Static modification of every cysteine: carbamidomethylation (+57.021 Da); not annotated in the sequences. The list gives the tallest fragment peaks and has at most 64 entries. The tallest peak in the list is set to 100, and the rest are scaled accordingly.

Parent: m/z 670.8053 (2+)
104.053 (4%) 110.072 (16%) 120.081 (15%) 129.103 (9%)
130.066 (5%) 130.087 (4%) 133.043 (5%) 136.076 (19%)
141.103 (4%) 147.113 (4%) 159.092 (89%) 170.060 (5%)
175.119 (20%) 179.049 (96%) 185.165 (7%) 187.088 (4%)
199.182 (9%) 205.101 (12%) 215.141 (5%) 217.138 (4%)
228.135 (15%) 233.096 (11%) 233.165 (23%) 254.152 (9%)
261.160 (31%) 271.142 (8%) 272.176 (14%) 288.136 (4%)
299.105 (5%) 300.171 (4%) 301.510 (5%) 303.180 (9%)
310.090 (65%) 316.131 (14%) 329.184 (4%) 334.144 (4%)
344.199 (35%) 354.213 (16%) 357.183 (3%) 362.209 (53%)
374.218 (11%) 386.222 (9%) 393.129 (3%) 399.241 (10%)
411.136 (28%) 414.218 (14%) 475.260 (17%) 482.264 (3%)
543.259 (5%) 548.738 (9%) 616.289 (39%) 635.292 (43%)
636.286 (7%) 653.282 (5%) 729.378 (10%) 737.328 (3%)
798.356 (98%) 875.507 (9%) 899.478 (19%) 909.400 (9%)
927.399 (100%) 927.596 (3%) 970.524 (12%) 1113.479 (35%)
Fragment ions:
| m/z | ion |
|---|---|
| 175.119 | y1 +R |
| 303.180 | y3 +GA |
| 374.218 | y4 +A |
| 475.260 | y5 +T |
| 635.292 | y6 +C |
| 798.356 | y7 +Y |
| 927.399 | y8 +E |
| 1113.479 | y9 +W |
| 228.135 | b3 +GGL |
| 414.218 | b4 +W |
| 543.259 | b5 +E |
| 357.183 | y4-NH3 |
| 909.400 | y8-H2O |
| 548.738 | y9-NH3^2 |
| 386.222 | a4 |
| 272.176 | internal LW-CO |
| 288.136 | internal WE-CO |
| 300.171 | internal LW |
| 316.131 | internal WE |
| 133.043 | imm. C(cam) |
| 136.076 | imm. Y |
| 159.092 | imm. W |
Proposed peptide: GGLWEYCTAGAR [0.99]
Mods: only the fixed ones | Formula: C58H85N17O18S | Explained intensity: 47% | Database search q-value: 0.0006 | Protein match: [Protein ADP-ribosylarginine] hydrolase (ADPRHL, A0A8V1A0L7) | Residues: 143-154 | Protein's organism: Gallus gallus

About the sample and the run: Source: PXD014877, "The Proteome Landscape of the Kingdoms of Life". Recorded for this sample: organism: Gallus gallus; fraction: high-pH fraction 7. Digestion: trypsin. Precursors were fragmented using HCD; instrument: Q Exactive.